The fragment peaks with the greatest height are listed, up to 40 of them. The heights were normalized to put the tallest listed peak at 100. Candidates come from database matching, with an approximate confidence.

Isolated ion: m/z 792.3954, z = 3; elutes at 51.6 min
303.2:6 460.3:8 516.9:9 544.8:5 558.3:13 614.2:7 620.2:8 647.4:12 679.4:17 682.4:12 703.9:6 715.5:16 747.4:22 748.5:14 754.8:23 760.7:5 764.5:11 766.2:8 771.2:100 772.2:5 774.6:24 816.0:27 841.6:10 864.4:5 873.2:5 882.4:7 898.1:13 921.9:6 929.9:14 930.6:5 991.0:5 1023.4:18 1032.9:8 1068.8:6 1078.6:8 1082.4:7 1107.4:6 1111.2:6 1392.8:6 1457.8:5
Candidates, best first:
1. (+42.01)-AGC(+57.02)GEIDHSINM(+15.99)LPTNRK(+304.21) | secure, 99%
Modifications: acetylation on the N-terminus, carbamidomethylation on C3, oxidation on M12 and a TMTpro tag on K18
Calculated monoisotopic mass: 2374.1694 Da
Precursor mass error: -2.1 ppm
Explained intensity: 34%
Neutral mass: 2374.164 Da
Residues whose order the peaks leave open: G2-C3, G4-E5, I6-D7, N11-L13, P14-K18
Peak labels: 303.2 (a3+), 460.3 (y5++), 516.9 (y6++ or b5+), 647.4 (y8++), 682.4 (y15+++), 703.9 (y9++), 747.4 (y10++), 754.8 (y17+++), 816.0 (y11++), 882.4 (b8+), 929.9 (y13++), 1023.4 (y15++), 1082.4 (b10+)

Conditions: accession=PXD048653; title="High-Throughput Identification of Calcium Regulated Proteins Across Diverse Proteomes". Sample from Homo sapiens. Recorded for this sample: strain: HEK293T; material: cell lysate, soluble fraction after heating; treatment: thermal gradient 42-62 °C (PISA); fraction: 2. Protein digestion was performed with trypsin. Mass spectrometer Orbitrap Eclipse, fragmentation CID. Low-resolution MS/MS; allow 0.5 m/z on fragment masses.